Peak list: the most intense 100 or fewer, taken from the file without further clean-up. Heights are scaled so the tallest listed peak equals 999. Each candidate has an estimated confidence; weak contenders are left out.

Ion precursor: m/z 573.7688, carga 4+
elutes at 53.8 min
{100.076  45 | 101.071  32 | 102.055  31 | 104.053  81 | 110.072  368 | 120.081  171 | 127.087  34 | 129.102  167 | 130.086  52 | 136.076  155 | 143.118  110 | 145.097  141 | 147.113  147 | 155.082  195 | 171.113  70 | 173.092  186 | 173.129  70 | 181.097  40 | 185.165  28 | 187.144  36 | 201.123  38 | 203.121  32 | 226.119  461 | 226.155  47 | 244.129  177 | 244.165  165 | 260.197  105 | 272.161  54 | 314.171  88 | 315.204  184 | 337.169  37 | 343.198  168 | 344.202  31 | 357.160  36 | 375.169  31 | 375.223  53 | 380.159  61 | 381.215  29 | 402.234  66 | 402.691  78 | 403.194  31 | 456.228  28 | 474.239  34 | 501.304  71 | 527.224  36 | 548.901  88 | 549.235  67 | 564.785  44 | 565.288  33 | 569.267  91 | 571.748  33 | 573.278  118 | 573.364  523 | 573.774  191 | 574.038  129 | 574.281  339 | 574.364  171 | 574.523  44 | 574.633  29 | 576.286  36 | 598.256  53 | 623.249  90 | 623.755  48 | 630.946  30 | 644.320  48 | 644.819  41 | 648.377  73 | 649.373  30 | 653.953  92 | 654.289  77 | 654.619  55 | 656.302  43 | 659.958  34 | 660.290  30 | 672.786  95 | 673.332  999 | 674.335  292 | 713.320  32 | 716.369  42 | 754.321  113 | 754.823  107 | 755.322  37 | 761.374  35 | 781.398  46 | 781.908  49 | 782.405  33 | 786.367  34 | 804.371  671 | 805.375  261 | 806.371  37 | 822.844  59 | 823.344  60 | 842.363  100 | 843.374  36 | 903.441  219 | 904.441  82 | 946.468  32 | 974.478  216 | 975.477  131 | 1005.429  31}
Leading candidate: PRAEDSGEYHCVYHFVSAPK - 99%
Molecular formula: C102H146N28O31S
Error: +1.4 ppm
Cleavages seen: 15 of 19
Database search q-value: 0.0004
From protein: Neuroplastin (Nptn, P97300)
Species: Mus musculus
Precursor neutral mass: 2291.046 Da
Order not shown by the fragments: P1-D5
Peak labels: 110.07 is imm. H | 315.20 is y3 | 120.08 is imm. F | 129.10 is y1-H2O | 244.17 is y2 | 136.08 is imm. Y | 147.11 is y1 | 754.32 is b13(2+) | 754.82 is b13(2+)+i | 842.36 is b8 | 672.79 is b12(2+) | 569.27 is b5 | 623.25 is b11(2+) | 548.90 is b14(3+) | 648.38 is y6 | 501.30 is y5 | 549.24 is b14(3+)+i | 402.23 is y4 | 823.34 is b14(2+)+i | 822.84 is b14(2+) | 130.09 is y1-NH3 | 644.32 is y11(2+) | 623.76 is b11(2+)+i | 226.16 is y2-H2O | 656.30 is b6 | 644.82 is y11(2+)+i | 755.32 is b13(2+)+2i | 357.16 is b7(2+) | 843.37 is b8+i | 659.96 is b17(3+) | 571.75 is b10(2+) | 713.32 is b7 | 102.06 is imm. E | 1005.43 is b9 | 630.95 is b16(3+) | 660.29 is b17(3+)+i

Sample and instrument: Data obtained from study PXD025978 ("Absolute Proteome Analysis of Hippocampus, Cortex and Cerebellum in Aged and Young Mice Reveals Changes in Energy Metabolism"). Sample organism: Mus musculus. Digestion of the proteins employed trypsin. Which instrument and fragmentation? Q Exactive HF and HCD.